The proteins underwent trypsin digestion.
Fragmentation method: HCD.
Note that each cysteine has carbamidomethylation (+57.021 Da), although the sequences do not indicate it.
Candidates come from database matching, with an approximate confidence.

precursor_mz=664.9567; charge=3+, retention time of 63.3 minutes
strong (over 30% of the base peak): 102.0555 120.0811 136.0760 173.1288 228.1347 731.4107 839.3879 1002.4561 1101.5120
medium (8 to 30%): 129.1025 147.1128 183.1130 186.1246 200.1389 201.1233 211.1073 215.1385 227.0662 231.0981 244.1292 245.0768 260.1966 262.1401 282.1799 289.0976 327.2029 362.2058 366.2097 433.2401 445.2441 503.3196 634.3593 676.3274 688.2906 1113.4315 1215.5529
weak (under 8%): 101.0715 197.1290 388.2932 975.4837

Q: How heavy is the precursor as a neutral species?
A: Neutral mass: 1991.848 Da; formula: (m/z − 1.00728) × 3.

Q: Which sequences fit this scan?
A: {"EDLNCQEEEDPMN[+0.9840]KLK": "99%"}

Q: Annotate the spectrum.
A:
147.1128 → y_1+
260.1966 → y_2+
388.2932 → y_3+
503.3196 → y_4+
634.3593 → y_5+
731.4107 → y_6+
366.2097 → y_6++
975.4837 → y_8+
245.0768 → b_2+
129.1025 → y_1-H2O+
1215.5529 → y_10-H2O+
227.0662 → b_2-H2O+
102.0555 → a_1+
101.0715 → Q immonium